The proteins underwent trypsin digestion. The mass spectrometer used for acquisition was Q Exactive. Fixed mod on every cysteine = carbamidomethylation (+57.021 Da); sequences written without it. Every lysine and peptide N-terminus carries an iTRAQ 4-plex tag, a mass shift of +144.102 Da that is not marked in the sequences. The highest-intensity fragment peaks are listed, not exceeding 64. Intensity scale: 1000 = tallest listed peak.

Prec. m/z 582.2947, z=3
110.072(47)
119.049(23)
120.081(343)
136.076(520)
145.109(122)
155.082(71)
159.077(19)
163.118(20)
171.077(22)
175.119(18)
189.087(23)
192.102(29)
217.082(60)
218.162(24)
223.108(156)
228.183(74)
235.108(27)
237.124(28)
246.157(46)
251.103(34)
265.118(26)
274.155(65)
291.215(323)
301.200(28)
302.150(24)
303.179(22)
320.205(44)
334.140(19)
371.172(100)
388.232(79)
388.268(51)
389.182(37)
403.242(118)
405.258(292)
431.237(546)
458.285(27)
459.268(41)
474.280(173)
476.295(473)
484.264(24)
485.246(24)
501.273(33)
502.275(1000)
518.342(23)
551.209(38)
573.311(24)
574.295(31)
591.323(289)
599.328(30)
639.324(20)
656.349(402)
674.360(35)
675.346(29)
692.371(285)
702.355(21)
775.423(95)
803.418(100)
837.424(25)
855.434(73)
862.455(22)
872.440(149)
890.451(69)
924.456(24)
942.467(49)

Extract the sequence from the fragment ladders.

The neutral mass calculated from the precursor m/z 582.2947 and charge 3+ is 1743.862 Da.

y series, C-terminal residue first, counted from water plus a proton (19.018):
y1 291.215: +272.197 = K(+144.10)
y2 405.258: +114.043 = N
y3 476.295: +71.037 = A
y4 591.323: +115.028 = D
y5 692.371: +101.048 = T
y6 855.434: +163.063 = Y
y7 942.467: +87.033 = S
Between the last y ion and the whole peptide (MH+): 802.40 = a gap (residues unknown)

b ladder as read from the N-terminus, with a proton (1.007) as the base:
b1 246.157: +245.150 = T with the terminal +144.10
b2 303.179: +57.022 = G
b3 431.237: +128.058 = Q
b4 502.275: +71.038 = A
b5 599.328: +97.053 = P
b6 656.349: +57.021 = G
b7 803.418: +147.069 = F
b8 890.451: +87.033 = S

Matched to TGQAPGFSYTDANK, 1743.867 Da calc.

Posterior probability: 99%
Annotated peaks: 502.275 b4; 431.237 b3; 136.076 immonium Y; 476.295 y3; 656.349 b6; 120.081 immonium F; 291.215 y1; 405.258 y2; 591.323 y4; 692.371 y5; 474.280 a4; 223.108 internal-SY-CO; 872.440 b8-H2O; 145.109 tag ion; 403.242 a3; 803.418 b7; 775.423 a7; 388.232 y2-NH3; 855.434 y6; 155.082 internal-PG; 890.451 b8; 217.082 internal-TD; 942.467 y7; 246.157 b1; 459.268 y3-NH3; 389.182 internal-PGFS; 674.360 y5-H2O; 251.103 internal-SY; 574.295 y4-NH3; 599.328 b5; 675.346 y5-NH3; 237.124 internal-YT-CO; 458.285 y3-H2O; 235.108 internal-FS; 265.118 internal-YT; 837.424 y6-H2O; 484.264 b4-H2O; 218.162 a1; 573.311 y4-H2O; 302.150 internal-PGF; 485.246 b4-NH3; 924.456 y7-H2O; 189.087 internal-TD-CO; 862.455 a8; 303.179 b2; 639.324 b6-NH3